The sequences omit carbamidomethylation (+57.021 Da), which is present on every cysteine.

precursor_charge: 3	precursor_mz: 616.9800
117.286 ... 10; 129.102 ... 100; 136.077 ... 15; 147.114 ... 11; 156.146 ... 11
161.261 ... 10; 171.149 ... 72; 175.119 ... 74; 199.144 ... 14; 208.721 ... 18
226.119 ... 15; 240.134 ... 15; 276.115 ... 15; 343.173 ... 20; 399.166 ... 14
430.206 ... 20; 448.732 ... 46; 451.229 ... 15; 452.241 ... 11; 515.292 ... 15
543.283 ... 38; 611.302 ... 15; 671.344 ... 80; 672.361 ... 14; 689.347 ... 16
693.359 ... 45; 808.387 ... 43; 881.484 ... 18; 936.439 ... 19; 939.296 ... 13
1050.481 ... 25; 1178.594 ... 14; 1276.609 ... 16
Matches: {"RADSLQKNQDLEFER": "high"}
Mods: none | Elemental formula: C77H125N25O28 | Intensity explained: 55% | From protein: Cytoplasmic aconitate hydratase (ACO1, P21399) | Location: 135-149 | Taxon: Homo sapiens | Measured neutral mass: 1847.918 Da | Order taken from the database: R1-D3, L11-E12, F13-E14
Peak labels:
| m/z | ion |
|---|---|
| 175.119 | y1 |
| 451.229 | y3 |
| 226.119 | y3^2 |
| 693.359 | y5 |
| 808.387 | y6 |
| 936.439 | y7 |
| 1050.481 | y8 |
| 1178.594 | y9 |
| 343.173 | b3 |
| 430.206 | b4 |
| 543.283 | b5 |
| 671.344 | b6 |
| 448.732 | b8-NH3^2 |
| 515.292 | a5 |
| 611.302 | parent-NH3^3 |

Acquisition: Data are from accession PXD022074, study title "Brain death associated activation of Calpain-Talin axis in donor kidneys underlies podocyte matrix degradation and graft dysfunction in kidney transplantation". The specimen is from Homo sapiens. Sample details: run type: fraction series; material: kidney cortex biopsy, pooled; fraction: gel slice 08. Proteins were proteolysed with trypsin. For these measurements the instrument was Q Exactive HF.